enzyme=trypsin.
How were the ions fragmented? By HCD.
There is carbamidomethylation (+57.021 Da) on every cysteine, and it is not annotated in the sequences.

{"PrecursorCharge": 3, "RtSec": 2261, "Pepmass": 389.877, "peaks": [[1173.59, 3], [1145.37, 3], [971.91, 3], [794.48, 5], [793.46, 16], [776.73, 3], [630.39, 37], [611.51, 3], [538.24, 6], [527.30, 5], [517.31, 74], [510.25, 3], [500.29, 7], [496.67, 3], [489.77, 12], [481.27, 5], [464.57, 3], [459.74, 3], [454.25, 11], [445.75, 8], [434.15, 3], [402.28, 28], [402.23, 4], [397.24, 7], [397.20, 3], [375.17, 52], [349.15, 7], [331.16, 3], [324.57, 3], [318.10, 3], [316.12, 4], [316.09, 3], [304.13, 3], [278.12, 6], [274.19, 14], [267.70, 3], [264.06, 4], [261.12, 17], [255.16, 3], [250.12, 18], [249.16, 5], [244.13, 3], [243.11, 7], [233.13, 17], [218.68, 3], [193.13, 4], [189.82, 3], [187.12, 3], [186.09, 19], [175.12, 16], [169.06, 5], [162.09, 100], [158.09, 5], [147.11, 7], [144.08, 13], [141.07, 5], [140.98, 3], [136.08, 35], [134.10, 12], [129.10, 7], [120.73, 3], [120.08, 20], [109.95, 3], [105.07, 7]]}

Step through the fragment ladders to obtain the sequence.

The 3+ precursor ion, m/z 389.877, has neutral mass 1166.609 Da.

y series | from C-terminus | start H2O + H+ (19.018):
y1 175.12: +156.10 = R
y2 274.19: +99.07 = V
y3 402.28: +128.09 = K
y4 517.31: +115.03 = D
y5 630.39: +113.08 = L/I
y6 793.46: +163.07 = Y
Spacing between the final y ion and MH+: 374.16 = an open gap

b series, N-terminal end first, starting from the mass of a proton (1.007):
b2 261.12: +260.11 = a gap (could be L/I + M(+15.99), or P + Y, in either order)
b3 375.17: +114.05 = N

Combined: <260.11>NYLDKVR. These steps give only the mass of each gap. Any L could be I.

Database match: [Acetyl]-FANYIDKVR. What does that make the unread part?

- [Acetyl]-FA: calculated 260.116, observed 260.11
Peptide mass: 1166.608 Da (calculated).

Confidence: very high
Ion assignments: 162.09 = a1; 517.31 = y4; 375.17 = b3; 630.39 = y5; 136.08 = imm. Y; 402.28 = y3; 120.08 = imm. F; 186.09 = internal AN; 250.12 = internal NY-CO; 233.13 = a2; 261.12 = b2; 175.12 = y1; 793.46 = y6; 274.19 = y2; 489.77 = y8²⁺; 454.25 = y7²⁺; 445.75 = y7-NH3²⁺; 349.15 = internal ANY; 243.11 = b2-H2O; 500.29 = y4-NH3; 278.12 = internal NY; 158.09 = y1-NH3; 193.13 = y3-NH3²⁺; 244.13 = internal DK